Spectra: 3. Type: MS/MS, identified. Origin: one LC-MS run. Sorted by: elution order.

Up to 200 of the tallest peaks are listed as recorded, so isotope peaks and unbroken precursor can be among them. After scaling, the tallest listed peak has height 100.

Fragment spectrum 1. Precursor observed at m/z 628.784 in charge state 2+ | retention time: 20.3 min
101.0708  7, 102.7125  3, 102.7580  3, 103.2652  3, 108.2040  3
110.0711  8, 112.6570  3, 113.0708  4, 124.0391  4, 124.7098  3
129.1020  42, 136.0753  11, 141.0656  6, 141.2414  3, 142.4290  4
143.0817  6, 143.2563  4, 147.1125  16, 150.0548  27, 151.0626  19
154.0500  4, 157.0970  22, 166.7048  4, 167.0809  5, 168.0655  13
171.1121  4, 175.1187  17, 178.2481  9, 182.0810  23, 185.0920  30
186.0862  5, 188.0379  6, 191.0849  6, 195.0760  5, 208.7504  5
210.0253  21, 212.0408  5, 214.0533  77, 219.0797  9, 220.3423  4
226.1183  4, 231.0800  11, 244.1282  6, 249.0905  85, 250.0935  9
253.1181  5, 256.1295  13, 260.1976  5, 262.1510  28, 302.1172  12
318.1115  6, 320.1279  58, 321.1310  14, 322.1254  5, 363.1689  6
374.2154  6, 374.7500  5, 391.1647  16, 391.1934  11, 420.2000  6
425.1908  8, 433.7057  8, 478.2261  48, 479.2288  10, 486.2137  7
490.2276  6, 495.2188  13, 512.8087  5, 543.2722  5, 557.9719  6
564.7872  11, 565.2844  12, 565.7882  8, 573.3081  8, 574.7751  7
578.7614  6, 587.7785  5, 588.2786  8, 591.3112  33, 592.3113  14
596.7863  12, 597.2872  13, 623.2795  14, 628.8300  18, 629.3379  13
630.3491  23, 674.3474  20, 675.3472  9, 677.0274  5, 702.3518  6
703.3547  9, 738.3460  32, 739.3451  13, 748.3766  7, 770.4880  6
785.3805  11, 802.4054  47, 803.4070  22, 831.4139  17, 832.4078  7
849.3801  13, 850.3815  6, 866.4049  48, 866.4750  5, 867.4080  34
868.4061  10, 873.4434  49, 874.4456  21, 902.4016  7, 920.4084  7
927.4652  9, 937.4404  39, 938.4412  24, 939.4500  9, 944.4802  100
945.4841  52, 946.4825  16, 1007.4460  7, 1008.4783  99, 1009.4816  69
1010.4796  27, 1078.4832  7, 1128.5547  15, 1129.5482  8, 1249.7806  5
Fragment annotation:
y1 175.1187
y2 262.1510
y3 391.1934
y4 478.2261
y5 591.3112
y6 738.3460
y7 866.4049
y7++ 433.7057
y8 937.4404
y9 1008.4783
b2 249.0905
b3 320.1279
b4 391.1647
y6-CH4SO 674.3474
y7-CH4SO 802.4054
y7-NH3 849.3801
y7-NH3++ 425.1908
y8-CH4SO 873.4434
y8-NH3 920.4084
y9-CH4SO 944.4802
b2-CH4SO 185.0920
b2-H2O 231.0800
b3-CH4SO 256.1295
b3-H2O 302.1172
a4 363.1689
precursor-CH4SO++ 596.7863
Q immonium 101.0708
b2 isotope 250.0935
b3 isotope 321.1310
y4 isotope 479.2288
y5 isotope 592.3113
precursor-CH4SO++ isotope 597.2872
y6-CH4SO isotope 675.3472
y6 isotope 739.3451
y7-CH4SO isotope 803.4070
y7-NH3 isotope 850.3815
y7 isotope 867.4080
y7 2nd isotope 868.4061
y8-CH4SO isotope 874.4456
y8 isotope 938.4412
y8 2nd isotope 939.4500
y9-CH4SO isotope 945.4841
y9-CH4SO 2nd isotope 946.4825
y9 isotope 1009.4816
y9 2nd isotope 1010.4796
Likeliest peptide: TM[+15.9949]AAQM[+15.9949]LSESR (prob. 0.99)
Molecular formula: C48H85N15O20S2; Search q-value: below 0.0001

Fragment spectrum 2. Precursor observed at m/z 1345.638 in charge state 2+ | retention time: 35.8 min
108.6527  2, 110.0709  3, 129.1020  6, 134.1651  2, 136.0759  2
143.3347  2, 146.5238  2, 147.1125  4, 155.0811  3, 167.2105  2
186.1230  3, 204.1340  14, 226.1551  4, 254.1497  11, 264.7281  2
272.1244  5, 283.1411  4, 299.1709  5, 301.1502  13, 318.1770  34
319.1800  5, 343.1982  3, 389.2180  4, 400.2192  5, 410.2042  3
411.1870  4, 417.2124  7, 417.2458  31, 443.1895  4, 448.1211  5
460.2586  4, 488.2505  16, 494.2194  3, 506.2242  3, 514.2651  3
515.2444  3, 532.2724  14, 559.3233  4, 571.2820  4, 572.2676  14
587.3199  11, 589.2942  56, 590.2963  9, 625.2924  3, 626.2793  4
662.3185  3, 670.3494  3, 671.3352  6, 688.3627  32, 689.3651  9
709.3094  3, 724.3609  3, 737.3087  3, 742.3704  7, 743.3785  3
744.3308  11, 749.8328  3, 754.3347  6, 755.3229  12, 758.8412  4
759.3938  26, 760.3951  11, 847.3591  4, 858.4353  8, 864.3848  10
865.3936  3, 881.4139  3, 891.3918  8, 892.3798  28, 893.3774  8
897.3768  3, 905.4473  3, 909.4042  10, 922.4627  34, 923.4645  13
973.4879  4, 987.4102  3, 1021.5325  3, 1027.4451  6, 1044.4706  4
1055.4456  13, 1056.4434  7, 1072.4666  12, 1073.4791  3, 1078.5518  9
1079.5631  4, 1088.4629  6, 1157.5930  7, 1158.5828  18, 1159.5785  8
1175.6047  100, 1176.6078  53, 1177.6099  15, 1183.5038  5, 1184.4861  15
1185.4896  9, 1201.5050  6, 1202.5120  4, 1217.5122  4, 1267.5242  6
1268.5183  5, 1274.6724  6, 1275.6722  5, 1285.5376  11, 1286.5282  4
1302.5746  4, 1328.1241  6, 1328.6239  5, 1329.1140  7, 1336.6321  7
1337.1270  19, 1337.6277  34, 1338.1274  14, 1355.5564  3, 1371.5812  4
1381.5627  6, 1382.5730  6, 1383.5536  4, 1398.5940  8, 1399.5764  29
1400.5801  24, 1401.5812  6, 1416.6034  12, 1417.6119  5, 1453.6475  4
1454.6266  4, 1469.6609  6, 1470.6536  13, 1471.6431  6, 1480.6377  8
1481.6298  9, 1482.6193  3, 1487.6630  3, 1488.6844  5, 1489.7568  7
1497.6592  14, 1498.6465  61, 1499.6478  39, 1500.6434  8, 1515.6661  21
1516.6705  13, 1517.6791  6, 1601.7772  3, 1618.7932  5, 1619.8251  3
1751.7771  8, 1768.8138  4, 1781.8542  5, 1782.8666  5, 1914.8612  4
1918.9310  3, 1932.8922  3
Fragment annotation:
y1 147.1125
y2 204.1340
y3 318.1770
y4 417.2458
y5 532.2724
y6 589.2942
y7 688.3627
y8 759.3938
y9 922.4627
y10 1021.5325
y11 1078.5518
y12 1175.6047
y13 1274.6724
y15 1489.7568
y16 1618.7932
y17 1781.8542
y18 1918.9310
b3 299.1709
b8 909.4042
b9 1072.4666
b10 1201.5050
b12 1416.6034
b13 1515.6661
b16 1768.8138
y1-H2O 129.1020
y2-H2O 186.1230
y3-NH3 301.1502
y4-NH3 400.2192
y5-H2O 514.2651
y5-NH3 515.2444
y6-H2O 571.2820
y6-NH3 572.2676
y7-H2O 670.3494
y7-NH3 671.3352
y8-NH3 742.3704
y12-H2O 1157.5930
y12-NH3 1158.5828
y16-NH3 1601.7772
b4-H2O 410.2042
b4-NH3 411.1870
b6-H2O 625.2924
b6-NH3 626.2793
b7-H2O 754.3347
b7-NH3 755.3229
b8-H2O 891.3918
b8-NH3 892.3798
b9-NH3 1055.4456
b10-H2O 1183.5038
b10-NH3 1184.4861
b11-NH3 1285.5376
b12-H2O 1398.5940
b12-NH3 1399.5764
b13-H2O 1497.6592
b13-NH3 1498.6465
b16-NH3 1751.7771
b17-NH3 1914.8612
a8 881.4139
a9 1044.4706
precursor-H2O++ 1336.6321
precursor-NH3++ 1337.1270
internal PG 155.0811
internal VPG 254.1497
internal VGD 272.1244
internal PGVY 417.2124
internal PGVYA 488.2505
internal PGVYAV 587.3199
H immonium 110.0709
Y immonium 136.0759
y3 isotope 319.1800
y6 isotope 590.2963
y7 isotope 689.3651
y8-NH3 isotope 743.3785
y8 isotope 760.3951
b8-NH3 isotope 893.3774
y9 isotope 923.4645
b9-NH3 isotope 1056.4434
b9 isotope 1073.4791
y11 isotope 1079.5631
y12-NH3 isotope 1159.5785
y12 isotope 1176.6078
y12 2nd isotope 1177.6099
b10-NH3 isotope 1185.4896
b10 isotope 1202.5120
y13 isotope 1275.6722
precursor-NH3++ isotope 1337.6277
precursor-NH3++ 2nd isotope 1338.1274
b12-NH3 isotope 1400.5801
b12-NH3 2nd isotope 1401.5812
b12 isotope 1417.6119
b13-NH3 isotope 1499.6478
b13-NH3 2nd isotope 1500.6434
b13 isotope 1516.6705
b13 2nd isotope 1517.6791
y17 isotope 1782.8666
Likeliest peptide: QGIETNEHYETNVPGVYAVGDVNGK (prob. 0.99)
Molecular formula: C116H176N32O42; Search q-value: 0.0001

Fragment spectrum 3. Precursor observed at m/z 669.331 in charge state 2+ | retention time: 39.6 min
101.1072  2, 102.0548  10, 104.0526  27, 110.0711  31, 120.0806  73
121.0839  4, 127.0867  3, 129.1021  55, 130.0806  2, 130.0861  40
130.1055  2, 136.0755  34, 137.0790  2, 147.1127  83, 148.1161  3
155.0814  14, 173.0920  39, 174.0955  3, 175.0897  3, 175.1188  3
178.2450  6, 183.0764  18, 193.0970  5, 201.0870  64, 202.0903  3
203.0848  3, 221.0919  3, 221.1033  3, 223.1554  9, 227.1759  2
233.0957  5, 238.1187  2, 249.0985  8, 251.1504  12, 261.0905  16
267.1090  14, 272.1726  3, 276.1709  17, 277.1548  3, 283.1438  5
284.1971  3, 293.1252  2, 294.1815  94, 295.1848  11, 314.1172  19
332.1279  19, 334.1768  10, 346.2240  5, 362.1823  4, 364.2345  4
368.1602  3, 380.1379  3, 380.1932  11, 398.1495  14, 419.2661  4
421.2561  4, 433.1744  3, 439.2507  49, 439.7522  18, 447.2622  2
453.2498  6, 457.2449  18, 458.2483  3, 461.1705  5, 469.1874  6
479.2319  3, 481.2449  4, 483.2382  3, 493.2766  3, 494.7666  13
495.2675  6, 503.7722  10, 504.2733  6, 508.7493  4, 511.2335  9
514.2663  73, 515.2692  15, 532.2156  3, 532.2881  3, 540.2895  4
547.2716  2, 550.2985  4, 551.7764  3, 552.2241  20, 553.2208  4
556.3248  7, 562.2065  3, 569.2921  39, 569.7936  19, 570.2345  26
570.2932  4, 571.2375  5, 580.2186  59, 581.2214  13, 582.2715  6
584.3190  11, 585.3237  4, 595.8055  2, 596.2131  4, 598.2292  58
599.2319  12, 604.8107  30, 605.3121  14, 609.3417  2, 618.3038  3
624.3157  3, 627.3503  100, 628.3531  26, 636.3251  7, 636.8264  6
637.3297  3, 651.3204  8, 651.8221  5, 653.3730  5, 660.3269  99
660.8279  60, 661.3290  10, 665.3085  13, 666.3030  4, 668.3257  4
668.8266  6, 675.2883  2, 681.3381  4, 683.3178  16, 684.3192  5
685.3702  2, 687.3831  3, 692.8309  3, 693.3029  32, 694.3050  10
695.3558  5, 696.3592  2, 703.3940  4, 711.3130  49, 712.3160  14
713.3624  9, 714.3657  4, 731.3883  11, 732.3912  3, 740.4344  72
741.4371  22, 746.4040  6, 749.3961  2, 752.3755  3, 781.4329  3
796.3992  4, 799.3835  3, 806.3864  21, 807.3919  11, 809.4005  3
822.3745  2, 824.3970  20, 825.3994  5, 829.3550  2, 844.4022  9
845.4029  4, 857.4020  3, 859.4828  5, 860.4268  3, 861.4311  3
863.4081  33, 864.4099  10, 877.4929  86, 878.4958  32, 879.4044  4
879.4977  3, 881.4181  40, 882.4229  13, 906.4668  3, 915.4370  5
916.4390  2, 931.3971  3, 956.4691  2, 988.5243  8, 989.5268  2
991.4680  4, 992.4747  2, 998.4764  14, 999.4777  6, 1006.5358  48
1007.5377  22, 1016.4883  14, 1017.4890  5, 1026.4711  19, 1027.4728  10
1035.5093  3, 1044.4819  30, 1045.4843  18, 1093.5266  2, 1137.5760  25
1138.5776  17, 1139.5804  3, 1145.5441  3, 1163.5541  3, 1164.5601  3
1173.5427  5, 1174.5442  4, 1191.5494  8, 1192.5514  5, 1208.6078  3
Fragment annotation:
y1 147.1127
y2 294.1815
y3 457.2449
y4 514.2663
y5 627.3503
y6 740.4344
y7 877.4929
y7++ 439.2507
y8 1006.5358
y8++ 503.7722
y9 1137.5760
y9++ 569.2921
y10 1208.6078
y10++ 604.8107
b2 201.0870
b3 332.1279
b4 461.1705
b5 598.2292
b6 711.3130
b7 824.3970
b8 881.4181
b9 1044.4819
b10 1191.5494
y1-H2O 129.1021
y1-NH3 130.0861
y2-H2O 276.1709
y2-NH3 277.1548
y8-H2O 988.5243
y8-H2O++ 494.7666
y10-H2O++ 595.8055
b2-H2O 183.0764
b3-H2O 314.1172
b5-H2O 580.2186
b6-H2O 693.3029
b7-H2O 806.3864
b8-H2O 863.4081
b9-H2O 1026.4711
b10-H2O 1173.5427
a1 102.0548
a2 173.0920
a4 433.1744
a5 570.2345
a6 683.3178
a7 796.3992
a9 1016.4883
a10 1163.5541
precursor-H2O++ 660.3269
internal AM-CO 175.0897
internal GY-CO 193.0970
internal AM 203.0848
internal GY 221.0919
internal HI-CO 223.1554
internal IL 227.1759
internal ME-CO 233.0957
internal EH-H2O 249.0985
internal HI 251.1504
internal ME 261.0905
internal EH 267.1090
internal ILG 284.1971
internal LGY 334.1768
internal EHI-H2O 362.1823
internal HIL 364.2345
internal GYF 368.1602
internal MEH-H2O 380.1379
internal EHI 380.1932
internal MEH 398.1495
internal HILG 421.2561
internal ILGY 447.2622
internal AMEH 469.1874
internal LGYF 481.2449
internal EHIL 493.2766
internal MEHI 511.2335
K immonium 101.1072
M immonium 104.0526
H immonium 110.0711
F immonium 120.0806
Y immonium 136.0755
F immonium isotope 121.0839
y1-H2O isotope 130.1055
Y immonium isotope 137.0790
y1 isotope 148.1161
a2 isotope 174.0955
b2 isotope 202.0903
y2 isotope 295.1848
y7++ isotope 439.7522
y3 isotope 458.2483
y8-H2O++ isotope 495.2675
y8++ isotope 504.2733
y4 isotope 515.2692
y9++ isotope 569.7936
y9++ 2nd isotope 570.2932
a5 isotope 571.2375
b5-H2O isotope 581.2214
b5 isotope 599.2319
y10++ isotope 605.3121
y5 isotope 628.3531
precursor-H2O++ isotope 660.8279
precursor-H2O++ 2nd isotope 661.3290
a6 isotope 684.3192
b6-H2O isotope 694.3050
b6 isotope 712.3160
y6 isotope 741.4371
b7-H2O isotope 807.3919
b7 isotope 825.3994
b8-H2O isotope 864.4099
y7 isotope 878.4958
y7 2nd isotope 879.4977
b8 isotope 882.4229
y8-H2O isotope 989.5268
y8 isotope 1007.5377
a9 isotope 1017.4890
b9-H2O isotope 1027.4728
b9 isotope 1045.4843
y9 isotope 1138.5776
y9 2nd isotope 1139.5804
a10 isotope 1164.5601
b10-H2O isotope 1174.5442
b10 isotope 1192.5514
Likeliest peptide: EAMEHILGYFK (prob. 0.99)
Molecular formula: C62H92N14O17S; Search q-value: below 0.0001
Probable second peptide in the scan: KQM[+15.9949]GIIFQDFQLLHDR/3 at m/z 669.02, with y1 175.1188, y4 540.2895, y5 653.3730, b6 687.3831, y6 781.4329

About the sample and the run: Biological source: Prevotella intermedia ATCC 25611 = DSM 20706. Experimental condition: strain: ATCC 25611. Peptides were produced with trypsin as the protease. Recorded on Orbitrap Fusion Lumos.